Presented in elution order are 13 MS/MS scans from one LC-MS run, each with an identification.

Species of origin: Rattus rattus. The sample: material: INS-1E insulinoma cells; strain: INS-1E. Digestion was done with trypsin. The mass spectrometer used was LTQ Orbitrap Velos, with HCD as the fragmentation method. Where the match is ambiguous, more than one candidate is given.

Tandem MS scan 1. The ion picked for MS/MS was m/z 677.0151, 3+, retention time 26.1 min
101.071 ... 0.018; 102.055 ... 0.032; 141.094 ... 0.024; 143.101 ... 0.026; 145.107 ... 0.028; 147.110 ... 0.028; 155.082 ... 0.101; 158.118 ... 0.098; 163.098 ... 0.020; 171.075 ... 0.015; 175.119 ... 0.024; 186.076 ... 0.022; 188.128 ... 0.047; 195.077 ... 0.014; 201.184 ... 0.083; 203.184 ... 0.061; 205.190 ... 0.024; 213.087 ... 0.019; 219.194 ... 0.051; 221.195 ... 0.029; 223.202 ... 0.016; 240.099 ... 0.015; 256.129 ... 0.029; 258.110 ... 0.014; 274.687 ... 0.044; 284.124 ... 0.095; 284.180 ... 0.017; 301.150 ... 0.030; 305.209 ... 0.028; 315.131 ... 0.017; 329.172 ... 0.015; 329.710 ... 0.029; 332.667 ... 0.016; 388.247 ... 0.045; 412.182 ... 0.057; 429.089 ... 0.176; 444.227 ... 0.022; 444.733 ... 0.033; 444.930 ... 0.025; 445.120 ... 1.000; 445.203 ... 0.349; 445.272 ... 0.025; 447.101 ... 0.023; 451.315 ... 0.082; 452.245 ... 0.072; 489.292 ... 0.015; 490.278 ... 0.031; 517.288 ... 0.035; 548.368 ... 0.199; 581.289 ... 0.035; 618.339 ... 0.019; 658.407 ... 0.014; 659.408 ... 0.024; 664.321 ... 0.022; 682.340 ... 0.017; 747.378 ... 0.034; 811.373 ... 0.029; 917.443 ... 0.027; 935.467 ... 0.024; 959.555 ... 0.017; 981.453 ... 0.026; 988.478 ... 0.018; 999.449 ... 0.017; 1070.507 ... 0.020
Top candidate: (+304.21)-M(+15.99)ETETSAPGEQPK(+304.21) (99%)
Peak labels:
548.37 y2
451.32 y1
452.25 b1
274.69 y2++
517.29 b2-CH4SO
581.29 b2
747.38 b4-CH4SO
102.06 immonium E
811.37 b4
305.21 whole tag
981.45 b6-H2O
659.41 y3-NH3
935.47 b6-CH4SO
664.32 b3-H2O
1070.51 b7
618.34 b3-CH4SO
101.07 immonium Q
959.56 y6
682.34 b3
999.45 b6
658.41 y3-H2O

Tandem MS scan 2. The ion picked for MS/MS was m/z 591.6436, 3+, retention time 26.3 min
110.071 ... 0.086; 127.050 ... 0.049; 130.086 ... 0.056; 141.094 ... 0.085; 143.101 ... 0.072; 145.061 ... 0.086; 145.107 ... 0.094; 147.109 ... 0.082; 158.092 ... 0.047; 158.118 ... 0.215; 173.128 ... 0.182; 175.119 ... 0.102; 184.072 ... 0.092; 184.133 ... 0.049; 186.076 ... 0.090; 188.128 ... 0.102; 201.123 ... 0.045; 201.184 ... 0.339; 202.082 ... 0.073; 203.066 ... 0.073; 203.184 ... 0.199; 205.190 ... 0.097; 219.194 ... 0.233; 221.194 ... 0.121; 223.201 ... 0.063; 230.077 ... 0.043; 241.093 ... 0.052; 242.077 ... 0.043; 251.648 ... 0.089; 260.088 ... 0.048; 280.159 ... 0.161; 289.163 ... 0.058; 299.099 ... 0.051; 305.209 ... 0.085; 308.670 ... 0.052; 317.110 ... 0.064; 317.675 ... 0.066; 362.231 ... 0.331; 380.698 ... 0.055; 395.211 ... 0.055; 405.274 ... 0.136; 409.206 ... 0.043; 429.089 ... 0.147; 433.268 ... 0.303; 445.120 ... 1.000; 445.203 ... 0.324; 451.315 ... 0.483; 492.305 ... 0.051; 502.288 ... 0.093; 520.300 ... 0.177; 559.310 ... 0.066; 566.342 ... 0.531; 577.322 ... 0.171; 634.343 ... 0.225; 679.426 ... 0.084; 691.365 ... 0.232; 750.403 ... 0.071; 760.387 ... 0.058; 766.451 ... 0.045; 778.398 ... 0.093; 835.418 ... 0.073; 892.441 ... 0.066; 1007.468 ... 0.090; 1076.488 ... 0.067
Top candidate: (+304.21)-GASGGGSGGDSLDK(+304.21) (99%)
Peak labels:
566.34 y2
451.32 y1
362.23 b1
433.27 b2
691.37 b6
634.34 b5
520.30 b3
577.32 b4
405.27 a2
502.29 b3-H2O
778.40 b7
184.07 SGG-H2O internal
1007.47 b10
305.21 whole tag
679.43 y3
202.08 SGG internal
835.42 b8
750.40 a7
1076.49 b11-H2O
559.31 b4-H2O
892.44 b9
317.11 SGGD internal
760.39 b7-H2O
492.31 a3
260.09 GDS internal
766.45 y4
230.08 GGD internal
242.08 GDS-H2O internal

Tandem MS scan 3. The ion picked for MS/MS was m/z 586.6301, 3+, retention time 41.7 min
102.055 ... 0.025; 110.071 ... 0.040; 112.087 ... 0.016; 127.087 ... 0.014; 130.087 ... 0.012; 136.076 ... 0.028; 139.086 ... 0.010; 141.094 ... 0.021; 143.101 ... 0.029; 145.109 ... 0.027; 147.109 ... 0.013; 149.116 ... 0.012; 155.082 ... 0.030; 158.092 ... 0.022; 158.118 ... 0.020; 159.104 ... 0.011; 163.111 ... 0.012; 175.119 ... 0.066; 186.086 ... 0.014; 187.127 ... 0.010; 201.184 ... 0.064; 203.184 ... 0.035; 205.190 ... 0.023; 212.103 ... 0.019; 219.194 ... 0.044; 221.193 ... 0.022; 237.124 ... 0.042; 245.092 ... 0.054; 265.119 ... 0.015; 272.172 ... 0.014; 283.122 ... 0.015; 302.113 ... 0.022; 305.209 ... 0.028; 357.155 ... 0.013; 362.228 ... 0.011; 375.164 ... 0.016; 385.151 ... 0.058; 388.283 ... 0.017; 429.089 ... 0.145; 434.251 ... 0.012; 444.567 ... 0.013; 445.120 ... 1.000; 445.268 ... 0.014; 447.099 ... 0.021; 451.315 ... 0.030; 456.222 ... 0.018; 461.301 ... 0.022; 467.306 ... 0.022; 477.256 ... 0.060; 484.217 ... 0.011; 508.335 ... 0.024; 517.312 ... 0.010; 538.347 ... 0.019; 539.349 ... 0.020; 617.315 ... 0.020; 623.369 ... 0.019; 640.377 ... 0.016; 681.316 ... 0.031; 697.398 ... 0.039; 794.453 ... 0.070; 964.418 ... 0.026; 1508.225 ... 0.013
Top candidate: (+304.21)-GDM(+15.99)GPGEPGGPLTPR (90%)
Peak labels:
794.45 y8
175.12 y1
477.26 b2
697.40 y7
681.32 b4
305.21 whole tag
964.42 b7
102.06 immonium E
158.09 y1-NH3
617.32 b4-CH4SO
640.38 y6
112.09 immonium R-NH3
272.17 y2
362.23 b1

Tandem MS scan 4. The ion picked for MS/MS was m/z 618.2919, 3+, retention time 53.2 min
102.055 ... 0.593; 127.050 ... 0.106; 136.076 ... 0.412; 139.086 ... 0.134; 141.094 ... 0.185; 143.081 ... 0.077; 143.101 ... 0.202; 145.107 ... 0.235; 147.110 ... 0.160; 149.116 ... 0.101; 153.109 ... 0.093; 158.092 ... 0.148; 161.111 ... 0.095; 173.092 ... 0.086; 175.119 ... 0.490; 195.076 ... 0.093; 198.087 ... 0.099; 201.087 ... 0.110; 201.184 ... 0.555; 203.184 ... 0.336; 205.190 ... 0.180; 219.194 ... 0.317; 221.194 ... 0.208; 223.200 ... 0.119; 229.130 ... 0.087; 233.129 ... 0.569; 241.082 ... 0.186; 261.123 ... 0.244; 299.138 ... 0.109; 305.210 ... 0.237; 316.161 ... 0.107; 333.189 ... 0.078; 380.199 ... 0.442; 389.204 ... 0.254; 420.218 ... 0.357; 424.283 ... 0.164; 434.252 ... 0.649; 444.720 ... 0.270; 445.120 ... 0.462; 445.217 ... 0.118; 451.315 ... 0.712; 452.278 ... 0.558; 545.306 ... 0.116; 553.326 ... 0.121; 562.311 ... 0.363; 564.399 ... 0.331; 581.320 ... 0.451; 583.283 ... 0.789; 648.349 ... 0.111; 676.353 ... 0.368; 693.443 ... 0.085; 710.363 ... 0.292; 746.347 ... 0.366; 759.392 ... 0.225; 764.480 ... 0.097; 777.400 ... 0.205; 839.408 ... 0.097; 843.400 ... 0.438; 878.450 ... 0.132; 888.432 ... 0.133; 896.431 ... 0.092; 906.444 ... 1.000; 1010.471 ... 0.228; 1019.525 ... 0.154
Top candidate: (+304.21)-FEEEGNPYYSSAR (99%)
Peak labels:
583.28 y5
102.06 immonium E
452.28 b1
175.12 y1
581.32 b2
843.40 y7
136.08 immonium Y
746.35 y6
420.22 y4
710.36 b3
305.21 whole tag
1010.47 b6
424.28 a1
158.09 y1-NH3
553.33 a2
316.16 y3-NH3
839.41 b4
896.43 b5
229.13 y2-NH3
333.19 y3

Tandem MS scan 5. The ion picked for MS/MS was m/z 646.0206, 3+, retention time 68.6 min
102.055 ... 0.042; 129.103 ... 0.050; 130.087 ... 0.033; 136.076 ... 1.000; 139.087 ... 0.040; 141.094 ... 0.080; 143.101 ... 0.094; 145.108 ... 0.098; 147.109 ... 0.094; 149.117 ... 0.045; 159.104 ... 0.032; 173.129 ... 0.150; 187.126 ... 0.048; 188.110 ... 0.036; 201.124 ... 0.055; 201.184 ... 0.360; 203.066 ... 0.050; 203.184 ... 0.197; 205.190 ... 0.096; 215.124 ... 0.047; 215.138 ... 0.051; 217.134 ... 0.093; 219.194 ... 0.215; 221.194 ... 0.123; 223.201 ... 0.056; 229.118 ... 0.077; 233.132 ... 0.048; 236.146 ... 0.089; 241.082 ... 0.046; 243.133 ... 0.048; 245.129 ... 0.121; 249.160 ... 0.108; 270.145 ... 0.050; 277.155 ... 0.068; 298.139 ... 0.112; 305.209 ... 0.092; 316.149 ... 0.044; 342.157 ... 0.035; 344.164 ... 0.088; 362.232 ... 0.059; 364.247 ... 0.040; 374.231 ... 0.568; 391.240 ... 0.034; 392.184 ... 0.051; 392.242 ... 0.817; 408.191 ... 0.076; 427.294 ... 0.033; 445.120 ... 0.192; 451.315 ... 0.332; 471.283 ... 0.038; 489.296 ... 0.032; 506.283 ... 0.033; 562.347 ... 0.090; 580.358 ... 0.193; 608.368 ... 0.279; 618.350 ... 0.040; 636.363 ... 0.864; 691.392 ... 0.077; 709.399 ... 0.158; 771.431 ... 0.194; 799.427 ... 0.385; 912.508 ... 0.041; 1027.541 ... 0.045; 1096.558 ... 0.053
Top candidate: (+304.21)-SPFYLDSLEEK(+304.21) (99%)
Peak labels:
136.08 immonium Y
636.36 b3
392.24 b1
799.43 b4
451.32 y1
608.37 a3
771.43 a4
580.36 y2
709.40 y3
173.13 SL-CO internal
245.13 PF internal
298.14 LDS-H2O internal
249.16 YL-CO internal
217.13 PF-CO internal
305.21 whole tag
562.35 y2-H2O
691.39 y3-H2O
229.12 LD internal
408.19 PFY internal
277.16 YL internal
201.12 SL internal
1096.56 b7-H2O
392.18 YLD internal
215.14 LE-CO internal
203.07 DS internal
243.13 LE internal
1027.54 b6
316.15 LDS internal
102.06 immonium E
912.51 b5
618.35 b3-H2O
364.25 a1
471.28 b2-H2O
489.30 b2

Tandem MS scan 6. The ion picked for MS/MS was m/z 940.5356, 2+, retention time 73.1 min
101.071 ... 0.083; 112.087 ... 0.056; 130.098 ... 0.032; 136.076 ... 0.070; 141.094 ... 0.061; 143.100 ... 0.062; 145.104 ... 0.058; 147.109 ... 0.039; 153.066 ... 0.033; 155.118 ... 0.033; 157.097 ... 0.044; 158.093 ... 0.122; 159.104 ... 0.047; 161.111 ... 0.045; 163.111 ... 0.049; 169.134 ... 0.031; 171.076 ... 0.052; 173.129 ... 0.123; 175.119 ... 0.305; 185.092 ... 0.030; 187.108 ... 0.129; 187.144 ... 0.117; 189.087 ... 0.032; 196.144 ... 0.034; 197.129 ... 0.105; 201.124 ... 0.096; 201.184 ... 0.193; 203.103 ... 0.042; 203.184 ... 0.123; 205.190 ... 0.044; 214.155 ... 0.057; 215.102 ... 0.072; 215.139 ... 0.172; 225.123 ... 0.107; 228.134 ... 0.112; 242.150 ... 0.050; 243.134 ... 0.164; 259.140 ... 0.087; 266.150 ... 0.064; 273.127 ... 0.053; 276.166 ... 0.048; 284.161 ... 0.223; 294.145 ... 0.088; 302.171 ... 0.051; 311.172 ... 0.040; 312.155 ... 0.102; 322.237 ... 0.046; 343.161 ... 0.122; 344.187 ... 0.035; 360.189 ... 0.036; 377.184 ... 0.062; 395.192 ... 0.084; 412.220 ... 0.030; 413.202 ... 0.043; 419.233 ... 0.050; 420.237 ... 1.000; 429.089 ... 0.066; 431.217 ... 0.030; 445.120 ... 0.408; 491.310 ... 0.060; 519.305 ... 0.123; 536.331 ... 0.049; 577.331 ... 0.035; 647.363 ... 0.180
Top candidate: (+304.21)-DVQLSTIELSITTR (90%)
Peak labels:
420.24 b1
175.12 y1
284.16 LST-H2O internal
647.36 b3
519.31 b2
158.09 y1-NH3
259.14 y2-NH3
101.07 immonium Q
491.31 a2
112.09 immonium R-NH3
302.17 LST internal
276.17 y2
360.19 y3-NH3
577.33 y5
431.22 STIE internal

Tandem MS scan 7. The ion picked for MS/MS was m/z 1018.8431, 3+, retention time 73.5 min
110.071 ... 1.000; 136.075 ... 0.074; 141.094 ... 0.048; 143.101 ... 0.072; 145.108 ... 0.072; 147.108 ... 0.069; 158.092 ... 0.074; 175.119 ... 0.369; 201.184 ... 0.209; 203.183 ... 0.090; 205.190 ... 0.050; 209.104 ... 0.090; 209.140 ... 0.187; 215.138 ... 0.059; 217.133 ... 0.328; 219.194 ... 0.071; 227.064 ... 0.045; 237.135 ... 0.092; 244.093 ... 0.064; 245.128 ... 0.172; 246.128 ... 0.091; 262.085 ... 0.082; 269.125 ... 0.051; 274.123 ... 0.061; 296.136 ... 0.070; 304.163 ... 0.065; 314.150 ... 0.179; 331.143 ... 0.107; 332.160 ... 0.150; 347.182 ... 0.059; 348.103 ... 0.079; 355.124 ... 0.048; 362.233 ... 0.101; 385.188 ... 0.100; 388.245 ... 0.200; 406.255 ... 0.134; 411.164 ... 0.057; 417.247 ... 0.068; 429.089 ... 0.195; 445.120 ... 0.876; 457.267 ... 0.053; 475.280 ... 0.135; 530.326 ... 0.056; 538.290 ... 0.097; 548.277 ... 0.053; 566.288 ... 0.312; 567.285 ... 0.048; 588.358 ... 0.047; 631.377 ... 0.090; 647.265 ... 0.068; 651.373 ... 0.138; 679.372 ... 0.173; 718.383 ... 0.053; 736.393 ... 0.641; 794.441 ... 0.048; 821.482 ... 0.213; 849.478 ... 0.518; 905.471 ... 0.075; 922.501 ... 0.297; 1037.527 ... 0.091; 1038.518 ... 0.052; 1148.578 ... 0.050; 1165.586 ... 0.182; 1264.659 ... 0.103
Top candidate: (+304.21)-TC(+57.02)IGLPFSAEDSAHVQDQYTLLER (99%)
Peak labels:
110.07 immonium H
736.39 b4
849.48 b5
175.12 y1
217.13 PF-CO internal
566.29 b2
922.50 y7
821.48 a5
209.14 HV-CO internal
1165.59 y9
314.15 PFS-H2O internal
679.37 b3
245.13 PF internal
332.16 PFS internal
651.37 a3
406.26 b1
331.14 C(+57.02)IG internal
1264.66 y10
538.29 a2
237.14 HV internal
246.13 C(+57.02)I-CO internal
1037.53 y8
209.10 AH internal
631.38 y5
905.47 y7-NH3
158.09 y1-NH3
136.08 immonium Y
296.14 SAH internal
647.27 PFSAED internal
417.25 y3
304.16 y2
244.09 QD internal
274.12 C(+57.02)I internal
215.14 TL internal
411.16 DSAH internal
530.33 y4
548.28 b2-H2O
718.38 b4-H2O
457.27 TLLE internal
1038.52 y8 iso1
1148.58 y9-NH3
567.29 b2 iso1
794.44 y6

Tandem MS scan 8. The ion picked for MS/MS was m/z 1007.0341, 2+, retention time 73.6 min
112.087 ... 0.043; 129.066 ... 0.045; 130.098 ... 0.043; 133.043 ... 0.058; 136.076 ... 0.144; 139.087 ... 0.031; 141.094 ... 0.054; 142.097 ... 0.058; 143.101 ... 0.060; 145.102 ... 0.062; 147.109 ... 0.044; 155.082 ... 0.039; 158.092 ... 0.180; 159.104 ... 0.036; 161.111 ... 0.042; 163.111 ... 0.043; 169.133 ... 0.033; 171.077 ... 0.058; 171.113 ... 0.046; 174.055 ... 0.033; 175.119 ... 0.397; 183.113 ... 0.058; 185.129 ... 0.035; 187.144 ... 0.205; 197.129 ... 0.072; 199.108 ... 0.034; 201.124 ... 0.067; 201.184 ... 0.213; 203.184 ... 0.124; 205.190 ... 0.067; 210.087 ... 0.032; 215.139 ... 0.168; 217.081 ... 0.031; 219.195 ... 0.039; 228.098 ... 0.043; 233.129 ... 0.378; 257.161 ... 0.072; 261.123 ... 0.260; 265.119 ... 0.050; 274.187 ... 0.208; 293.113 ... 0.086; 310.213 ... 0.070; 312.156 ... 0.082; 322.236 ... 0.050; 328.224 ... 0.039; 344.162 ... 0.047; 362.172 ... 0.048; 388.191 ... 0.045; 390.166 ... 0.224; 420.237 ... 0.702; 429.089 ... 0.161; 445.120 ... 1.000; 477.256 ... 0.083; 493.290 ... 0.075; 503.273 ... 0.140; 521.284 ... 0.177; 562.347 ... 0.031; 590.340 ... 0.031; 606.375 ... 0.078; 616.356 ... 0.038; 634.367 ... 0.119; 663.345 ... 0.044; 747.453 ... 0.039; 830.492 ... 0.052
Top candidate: (+304.21)-DTLLTLAGC(+57.02)TPYEVR (99%)
Peak labels:
420.24 b1
175.12 y1
390.17 PYE internal
274.19 y2
158.09 y1-NH3
521.28 b2
136.08 immonium Y
503.27 b2-H2O
634.37 b3
606.38 a3
493.29 a2
257.16 y2-NH3
310.21 TLL-H2O internal
133.04 immonium C(cam)
830.49 b5-H2O
362.17 TPY internal
344.16 TPY-H2O internal
663.35 y5
112.09 immonium R-NH3
747.45 b4
328.22 TLL internal
616.36 b3-H2O

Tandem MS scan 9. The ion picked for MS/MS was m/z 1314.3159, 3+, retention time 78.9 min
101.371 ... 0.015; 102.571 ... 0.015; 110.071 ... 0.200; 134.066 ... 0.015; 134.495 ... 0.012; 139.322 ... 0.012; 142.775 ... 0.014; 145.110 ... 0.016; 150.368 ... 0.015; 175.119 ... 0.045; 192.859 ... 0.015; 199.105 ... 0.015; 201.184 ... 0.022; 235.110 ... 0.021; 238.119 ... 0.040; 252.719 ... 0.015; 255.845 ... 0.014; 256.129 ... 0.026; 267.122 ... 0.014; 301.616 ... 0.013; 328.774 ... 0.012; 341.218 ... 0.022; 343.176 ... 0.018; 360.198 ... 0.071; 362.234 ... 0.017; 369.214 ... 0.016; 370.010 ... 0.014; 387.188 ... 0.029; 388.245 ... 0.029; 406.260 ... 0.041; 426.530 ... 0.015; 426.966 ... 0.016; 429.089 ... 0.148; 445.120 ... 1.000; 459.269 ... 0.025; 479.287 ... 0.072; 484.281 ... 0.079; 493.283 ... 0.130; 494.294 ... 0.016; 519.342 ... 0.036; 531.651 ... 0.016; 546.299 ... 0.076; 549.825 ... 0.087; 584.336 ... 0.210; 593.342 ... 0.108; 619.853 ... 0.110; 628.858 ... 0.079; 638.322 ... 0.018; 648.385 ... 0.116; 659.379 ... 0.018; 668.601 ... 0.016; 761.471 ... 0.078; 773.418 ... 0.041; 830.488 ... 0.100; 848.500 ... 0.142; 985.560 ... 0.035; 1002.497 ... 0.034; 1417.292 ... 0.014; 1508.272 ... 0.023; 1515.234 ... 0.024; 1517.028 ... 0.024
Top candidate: (+304.21)-TLELSHLSAFVSSQPTGLDFQC(+57.02)SEGGDNLSVGQR (90%)
Peak labels:
584.34 b8-H2O++
110.07 immonium H
848.50 b5
493.28 b6++
648.39 b3
619.85 b9-H2O++
593.34 b8++
830.49 b5-H2O
549.83 b7++
484.28 b6-H2O++
628.86 b9++
761.47 b4
546.30 y5
360.20 y3
175.12 y1
773.42 y7
406.26 b1
238.12 PTG-H2O internal
519.34 b2
985.56 b6
1002.50 y10
387.19 TGLD internal
256.13 PTG internal
459.27 y4
343.18 y3-NH3
659.38 y6
369.21 PTGL internal
199.11 PT internal

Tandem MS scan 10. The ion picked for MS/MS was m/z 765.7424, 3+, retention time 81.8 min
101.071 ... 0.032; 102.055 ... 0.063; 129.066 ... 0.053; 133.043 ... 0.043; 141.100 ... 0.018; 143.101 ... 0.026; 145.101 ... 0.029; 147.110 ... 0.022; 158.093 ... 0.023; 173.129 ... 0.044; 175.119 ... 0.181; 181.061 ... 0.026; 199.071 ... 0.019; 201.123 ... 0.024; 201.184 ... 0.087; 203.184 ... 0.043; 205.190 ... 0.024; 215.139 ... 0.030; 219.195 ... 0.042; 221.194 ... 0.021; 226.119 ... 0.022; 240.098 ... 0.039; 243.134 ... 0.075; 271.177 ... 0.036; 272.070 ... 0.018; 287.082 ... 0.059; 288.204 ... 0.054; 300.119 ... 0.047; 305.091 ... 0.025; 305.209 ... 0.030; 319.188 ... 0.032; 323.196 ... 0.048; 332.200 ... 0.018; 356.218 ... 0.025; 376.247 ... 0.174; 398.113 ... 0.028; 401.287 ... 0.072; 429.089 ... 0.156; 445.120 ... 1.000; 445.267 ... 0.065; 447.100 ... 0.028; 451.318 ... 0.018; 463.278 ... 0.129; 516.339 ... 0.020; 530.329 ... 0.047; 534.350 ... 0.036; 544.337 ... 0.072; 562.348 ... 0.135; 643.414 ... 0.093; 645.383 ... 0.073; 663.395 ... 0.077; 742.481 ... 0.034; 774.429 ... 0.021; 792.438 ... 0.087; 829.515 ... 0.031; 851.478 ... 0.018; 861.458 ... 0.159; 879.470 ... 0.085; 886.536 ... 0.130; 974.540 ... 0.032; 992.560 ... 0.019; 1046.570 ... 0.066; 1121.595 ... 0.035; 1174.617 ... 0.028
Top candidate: (+304.21)-ASVTESLEQC(+57.02)GSVLELLR (99%)
Peak labels:
175.12 y1
376.25 b1
861.46 b6-H2O
562.35 b3
886.54 y8
463.28 b2
643.41 y5
792.44 b5
879.47 b6
663.40 b4
243.13 LE internal
645.38 b4-H2O
401.29 y3
544.34 b3-H2O
1046.57 y9
445.27 b2-H2O
102.06 immonium E
287.08 C(+57.02)GS-H2O internal
288.20 y2
530.33 y4
173.13 VT-CO internal
133.04 immonium C(cam)
271.18 y2-NH3
534.35 a3
1121.60 b8
742.48 y6
101.07 immonium Q
974.54 b7-H2O
829.52 y7
215.14 LE-CO internal
305.21 whole tag
1174.62 y10
305.09 C(+57.02)GS internal
356.22 LEL internal
201.12 VT internal
158.09 y1-NH3
774.43 b5-H2O
992.56 b7
851.48 a6

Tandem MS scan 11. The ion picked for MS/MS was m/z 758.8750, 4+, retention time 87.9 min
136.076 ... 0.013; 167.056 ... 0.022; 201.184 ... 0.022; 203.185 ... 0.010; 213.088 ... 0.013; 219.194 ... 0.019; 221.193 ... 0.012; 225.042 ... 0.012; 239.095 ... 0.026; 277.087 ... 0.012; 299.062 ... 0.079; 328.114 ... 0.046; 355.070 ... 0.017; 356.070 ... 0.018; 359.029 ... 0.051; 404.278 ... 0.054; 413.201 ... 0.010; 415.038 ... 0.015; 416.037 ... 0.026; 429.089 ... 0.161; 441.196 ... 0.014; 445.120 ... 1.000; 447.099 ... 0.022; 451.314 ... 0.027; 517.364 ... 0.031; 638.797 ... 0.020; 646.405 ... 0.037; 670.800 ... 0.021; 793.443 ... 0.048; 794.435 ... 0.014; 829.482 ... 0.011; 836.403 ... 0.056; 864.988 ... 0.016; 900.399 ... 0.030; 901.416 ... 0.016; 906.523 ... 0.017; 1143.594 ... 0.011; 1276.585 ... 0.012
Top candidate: (+304.21)-VIEM(+15.99)IQNC(+57.02)LASLPDDLPHSEAGM(+15.99)R (90%)
Peak labels:
836.40 y8-CH4SO
404.28 b1
793.44 b4
646.41 b3
517.36 b2
900.40 y8
670.80 y12++
638.80 y12-CH4SO++
906.52 b5
901.42 y8 iso1
794.44 b4 iso1
1276.59 y12-CH4SO

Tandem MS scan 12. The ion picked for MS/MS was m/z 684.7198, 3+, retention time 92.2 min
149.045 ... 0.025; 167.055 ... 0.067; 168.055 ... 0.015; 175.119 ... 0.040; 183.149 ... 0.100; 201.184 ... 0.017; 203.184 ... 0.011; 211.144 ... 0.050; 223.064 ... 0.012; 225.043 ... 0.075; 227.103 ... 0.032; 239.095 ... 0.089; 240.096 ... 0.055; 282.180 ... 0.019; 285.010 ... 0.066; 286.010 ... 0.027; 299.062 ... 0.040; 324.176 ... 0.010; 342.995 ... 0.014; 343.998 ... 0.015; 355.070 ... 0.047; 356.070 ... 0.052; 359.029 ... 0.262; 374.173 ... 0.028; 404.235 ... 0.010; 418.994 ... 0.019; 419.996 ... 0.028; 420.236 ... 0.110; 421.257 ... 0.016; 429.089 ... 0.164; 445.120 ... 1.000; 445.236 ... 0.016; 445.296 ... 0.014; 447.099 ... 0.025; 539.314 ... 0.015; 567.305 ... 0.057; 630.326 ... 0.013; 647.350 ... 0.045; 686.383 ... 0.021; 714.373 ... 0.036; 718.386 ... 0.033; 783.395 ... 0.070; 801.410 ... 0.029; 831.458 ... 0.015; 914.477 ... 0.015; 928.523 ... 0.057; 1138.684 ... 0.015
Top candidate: (+304.21)-DFFSLPLPLAPEFVR (99%)
Peak labels:
420.24 b1
783.40 b4-H2O
928.52 y8
567.31 b2
647.35 y5
175.12 y1
714.37 b3
718.39 y6
801.41 b4
374.17 PEF internal
686.38 a3
282.18 PLA internal
421.26 y3
914.48 b5
539.31 a2
831.46 y7
1138.68 y10
630.33 y5-NH3
404.24 y3-NH3
324.18 y5++

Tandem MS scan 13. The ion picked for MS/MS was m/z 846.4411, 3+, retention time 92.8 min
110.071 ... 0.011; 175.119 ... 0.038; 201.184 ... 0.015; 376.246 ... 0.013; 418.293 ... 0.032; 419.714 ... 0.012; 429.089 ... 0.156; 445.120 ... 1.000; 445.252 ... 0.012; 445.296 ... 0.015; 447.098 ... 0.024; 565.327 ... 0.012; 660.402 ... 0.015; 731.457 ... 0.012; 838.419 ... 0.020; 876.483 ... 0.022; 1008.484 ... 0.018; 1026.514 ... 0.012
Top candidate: (+304.21)-IM(+15.99)SGESTFFVELSETASILR (90%)
Peak labels:
175.12 y1
418.29 b1
876.48 y8
838.42 b5
1008.48 b7-H2O
660.40 y6
565.33 b2
1026.51 b7